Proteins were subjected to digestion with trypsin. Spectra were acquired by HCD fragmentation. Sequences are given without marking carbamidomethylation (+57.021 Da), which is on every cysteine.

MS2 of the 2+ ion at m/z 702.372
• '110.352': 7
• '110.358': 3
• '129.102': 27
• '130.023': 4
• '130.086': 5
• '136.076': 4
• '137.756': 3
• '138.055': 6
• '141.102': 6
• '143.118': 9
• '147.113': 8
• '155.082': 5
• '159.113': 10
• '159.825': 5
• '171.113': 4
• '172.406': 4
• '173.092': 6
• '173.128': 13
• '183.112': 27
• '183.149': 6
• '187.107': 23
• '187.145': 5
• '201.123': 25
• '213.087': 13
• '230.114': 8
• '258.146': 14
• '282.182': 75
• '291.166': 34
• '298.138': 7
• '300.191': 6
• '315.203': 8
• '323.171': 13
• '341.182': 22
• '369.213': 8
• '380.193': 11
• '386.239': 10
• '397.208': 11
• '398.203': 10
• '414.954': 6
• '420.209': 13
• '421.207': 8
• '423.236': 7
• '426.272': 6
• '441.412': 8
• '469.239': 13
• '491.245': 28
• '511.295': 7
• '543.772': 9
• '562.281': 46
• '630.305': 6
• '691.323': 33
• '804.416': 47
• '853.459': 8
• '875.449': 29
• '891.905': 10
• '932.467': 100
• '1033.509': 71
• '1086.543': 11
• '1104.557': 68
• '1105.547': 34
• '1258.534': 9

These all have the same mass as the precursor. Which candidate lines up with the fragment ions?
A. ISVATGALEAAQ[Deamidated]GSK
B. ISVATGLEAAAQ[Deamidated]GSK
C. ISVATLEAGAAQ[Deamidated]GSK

A, which is ISVATGALEAAQ[Deamidated]GSK. Ion matches (b and y): 13 for A, 11 for B and 10 for C.

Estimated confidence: very high, 99%
Fragment assignments:
129.10,y1-H2O+
130.09,y1-NH3+
143.12,internal VA-CO
147.11,y1+
155.08,internal AT-H2O
159.11,internal SV-CO
171.11,internal VA
173.09,internal AT
173.13,a2+
183.11,b2-H2O+
187.11,internal SV
201.12,b2+
230.11,internal ATG
258.15,internal SVA
282.18,b3-H2O+
291.17,y3+
300.19,b3+
420.21,y4+
491.25,y5+
511.30,b6-H2O+
543.77,y12-H2O++
562.28,y6+
691.32,y7+
804.42,y8+
875.45,y9+
932.47,y10+
1033.51,y11+
1086.54,y12-H2O+
1104.56,y12+